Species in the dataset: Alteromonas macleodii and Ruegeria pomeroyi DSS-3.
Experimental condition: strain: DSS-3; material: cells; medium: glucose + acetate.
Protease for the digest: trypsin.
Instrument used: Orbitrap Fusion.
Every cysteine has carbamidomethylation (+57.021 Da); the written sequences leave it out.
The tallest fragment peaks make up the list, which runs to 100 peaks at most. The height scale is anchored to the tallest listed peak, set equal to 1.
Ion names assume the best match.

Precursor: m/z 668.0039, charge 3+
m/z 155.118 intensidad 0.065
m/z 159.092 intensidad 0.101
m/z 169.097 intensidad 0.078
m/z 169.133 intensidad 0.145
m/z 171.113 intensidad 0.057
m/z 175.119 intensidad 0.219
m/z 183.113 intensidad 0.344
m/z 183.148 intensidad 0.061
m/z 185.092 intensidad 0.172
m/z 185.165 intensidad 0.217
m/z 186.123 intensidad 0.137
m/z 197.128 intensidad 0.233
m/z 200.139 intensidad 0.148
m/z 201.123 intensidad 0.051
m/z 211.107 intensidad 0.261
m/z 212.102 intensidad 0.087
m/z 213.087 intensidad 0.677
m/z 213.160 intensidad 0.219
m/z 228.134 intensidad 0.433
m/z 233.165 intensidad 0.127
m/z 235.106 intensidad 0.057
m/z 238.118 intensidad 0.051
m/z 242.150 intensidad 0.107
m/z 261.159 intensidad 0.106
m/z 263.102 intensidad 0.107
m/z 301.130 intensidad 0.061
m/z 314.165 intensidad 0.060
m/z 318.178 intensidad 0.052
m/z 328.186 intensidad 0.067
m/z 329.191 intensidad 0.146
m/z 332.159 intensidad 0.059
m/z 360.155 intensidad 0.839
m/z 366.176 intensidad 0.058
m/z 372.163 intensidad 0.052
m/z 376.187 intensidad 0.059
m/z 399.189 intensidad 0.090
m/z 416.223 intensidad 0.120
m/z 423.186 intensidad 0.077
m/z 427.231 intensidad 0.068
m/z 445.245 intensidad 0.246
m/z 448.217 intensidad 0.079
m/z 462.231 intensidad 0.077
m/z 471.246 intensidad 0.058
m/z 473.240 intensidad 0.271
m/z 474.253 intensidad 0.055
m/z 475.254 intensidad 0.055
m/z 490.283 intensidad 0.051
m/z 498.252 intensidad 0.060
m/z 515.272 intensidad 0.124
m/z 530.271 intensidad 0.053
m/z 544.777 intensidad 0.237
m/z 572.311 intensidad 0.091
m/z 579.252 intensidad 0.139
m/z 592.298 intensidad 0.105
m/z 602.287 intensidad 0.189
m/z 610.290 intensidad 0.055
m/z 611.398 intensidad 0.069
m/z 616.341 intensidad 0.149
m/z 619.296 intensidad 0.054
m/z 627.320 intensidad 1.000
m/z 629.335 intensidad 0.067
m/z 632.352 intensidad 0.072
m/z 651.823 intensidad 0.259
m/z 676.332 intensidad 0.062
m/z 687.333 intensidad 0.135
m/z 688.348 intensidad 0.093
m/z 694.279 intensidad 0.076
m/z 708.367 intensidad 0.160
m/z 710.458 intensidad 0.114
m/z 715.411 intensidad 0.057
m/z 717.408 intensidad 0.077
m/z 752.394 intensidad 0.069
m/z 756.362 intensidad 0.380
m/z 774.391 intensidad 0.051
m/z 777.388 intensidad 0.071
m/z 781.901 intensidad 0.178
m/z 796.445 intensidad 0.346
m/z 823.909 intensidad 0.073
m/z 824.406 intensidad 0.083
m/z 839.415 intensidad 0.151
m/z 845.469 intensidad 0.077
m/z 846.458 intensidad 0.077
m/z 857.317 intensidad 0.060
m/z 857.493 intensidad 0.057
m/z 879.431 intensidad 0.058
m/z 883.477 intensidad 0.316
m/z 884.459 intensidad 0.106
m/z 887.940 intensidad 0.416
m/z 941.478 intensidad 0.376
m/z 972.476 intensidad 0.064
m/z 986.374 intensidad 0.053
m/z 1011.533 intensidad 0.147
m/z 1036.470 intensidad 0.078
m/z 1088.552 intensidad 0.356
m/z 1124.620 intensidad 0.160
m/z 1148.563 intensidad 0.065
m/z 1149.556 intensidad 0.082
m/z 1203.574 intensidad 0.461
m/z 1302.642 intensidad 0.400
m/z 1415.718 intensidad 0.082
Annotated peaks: y1 (175.12); int PS (185.09); int IV-CO (185.17); int GK (186.12); a2 (200.14); b2-NH3 (211.11); int NP (212.10); int PD (213.09); int IV (213.16); b2 (228.13); int FI-CO (233.17); int DF-CO (235.11); int FI (261.16); int DF (263.10); y6++ (314.17); int IVD (328.19); int PDF (360.16); int PNGP (366.18); int DFI (376.19); y4 (416.22); b4-NH3 (423.19); int DFGK (448.22); int FGKE (462.23); y9++ (471.25); int PDFI (473.24); int DFIV (475.25); y5 (530.27); y10++ (544.78); int PDFIV (572.31); y16+++ (592.30); y11++ (602.29); y6-NH3 (610.29); y6 (627.32); y12++ (651.82); int PDFIVD (687.33); b12++ (688.35); y13++ (708.37); y7 (756.36); y14++ (781.90); y15++ (839.42); y16-NH3++ (879.43); y8 (884.46); y16++ (887.94); y9 (941.48); y10 (1088.55); y11 (1203.57); y12 (1302.64); y13 (1415.72)
Sequences that fit:
1. INPDFIVDFGKEPNGPSR [99%]
Modified residues: none | Calculated mass: 2000.9956 Da | Explained intensity: 66% | Bonds covered: 14 of 17 | Protein: Selenium-binding protein, putative (SPO2378, Q5LQV6) | Precursor neutral mass: 2000.990 Da | Order not fixed by the main ion series: I1-N2, G15-S17